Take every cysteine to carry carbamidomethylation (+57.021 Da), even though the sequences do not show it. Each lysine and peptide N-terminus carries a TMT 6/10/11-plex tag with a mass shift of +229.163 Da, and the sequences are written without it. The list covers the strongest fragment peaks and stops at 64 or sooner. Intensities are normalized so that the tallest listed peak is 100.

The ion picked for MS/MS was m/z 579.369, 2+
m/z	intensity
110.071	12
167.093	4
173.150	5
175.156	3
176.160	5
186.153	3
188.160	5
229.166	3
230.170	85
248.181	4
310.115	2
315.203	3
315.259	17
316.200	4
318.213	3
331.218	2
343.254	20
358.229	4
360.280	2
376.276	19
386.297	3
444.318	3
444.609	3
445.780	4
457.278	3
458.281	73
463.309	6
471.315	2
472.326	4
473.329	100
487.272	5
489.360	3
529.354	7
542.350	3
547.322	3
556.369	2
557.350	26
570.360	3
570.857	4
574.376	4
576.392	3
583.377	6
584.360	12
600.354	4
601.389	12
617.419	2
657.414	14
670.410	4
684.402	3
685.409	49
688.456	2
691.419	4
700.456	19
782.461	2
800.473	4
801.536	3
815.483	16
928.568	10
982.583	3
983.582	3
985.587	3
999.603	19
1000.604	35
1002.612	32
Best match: LGTPSPK (30%) / ILGGDPK (30%)
Different peptides fit this precursor.
Precursor neutral mass: 1156.723 Da
Peak labels under the best match: 230.17 -> tag ion, 315.26 -> a1, 343.25 -> b1, 376.28 -> y1, 473.33 -> y2, 542.35 -> y3-H2O, 570.36 -> p-H2O^2+, 570.86 -> p-NH3^2+, 657.41 -> y4, 685.41 -> b5, 782.46 -> b6, 815.48 -> y6

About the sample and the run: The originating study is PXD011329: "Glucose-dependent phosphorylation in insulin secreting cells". The sample analysed here came from Rattus norvegicus. Sample conditions: strain: INS-1E; material: cell lysate; medium: Krebs-Ringer bicarbonate HEPES buffer; multiplexed conditions: high glucose 16.7 mM and low glucose 2.5 mM at 5, 30 and 60 min. Digestion was done with trypsin. Instrument: LTQ Orbitrap Elite.